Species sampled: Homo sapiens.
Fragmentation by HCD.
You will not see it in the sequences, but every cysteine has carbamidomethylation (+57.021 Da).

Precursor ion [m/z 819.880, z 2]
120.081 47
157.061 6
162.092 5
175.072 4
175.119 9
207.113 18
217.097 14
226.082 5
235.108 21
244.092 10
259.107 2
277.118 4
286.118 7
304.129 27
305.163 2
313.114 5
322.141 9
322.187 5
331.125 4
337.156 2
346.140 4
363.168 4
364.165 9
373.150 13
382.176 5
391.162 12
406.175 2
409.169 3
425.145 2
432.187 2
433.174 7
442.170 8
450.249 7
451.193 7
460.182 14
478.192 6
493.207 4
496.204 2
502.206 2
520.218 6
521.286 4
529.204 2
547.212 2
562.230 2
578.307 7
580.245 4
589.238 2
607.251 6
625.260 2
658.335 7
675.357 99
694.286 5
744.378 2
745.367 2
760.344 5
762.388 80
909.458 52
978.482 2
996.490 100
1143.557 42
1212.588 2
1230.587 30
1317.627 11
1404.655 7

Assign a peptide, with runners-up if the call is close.
FSSSSFSFSPGAGAFR - very strong, 99%

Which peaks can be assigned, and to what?
120.081  imm(F)
157.061  SS-H2O internal
175.072  SS internal
175.119  y(1)
207.113  a(2)
217.097  b(2)-H2O
235.108  b(2)
304.129  b(3)-H2O
305.163  y(2)-NH3
322.141  b(3)
322.187  y(2)
364.165  FSF-H2O internal
382.176  FSF internal
391.162  b(4)-H2O
409.169  b(4)
450.249  y(4)
478.192  b(5)-H2O
496.204  b(5)
521.286  y(5)
578.307  y(6)
625.260  b(6)-H2O
658.335  y(7)-NH3
675.357  y(7)
744.378  y(8)-H2O
745.367  y(8)-NH3
762.388  y(8)
909.458  y(9)
978.482  y(10)-H2O
996.490  y(10)
1143.557  y(11)
1212.588  y(12)-H2O
1230.587  y(12)
1317.627  y(13)
1404.655  y(14)

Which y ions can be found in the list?
y1, y2, y4, y5, y6, y7, y8, y9, y10, y11, y12, y13 and y14.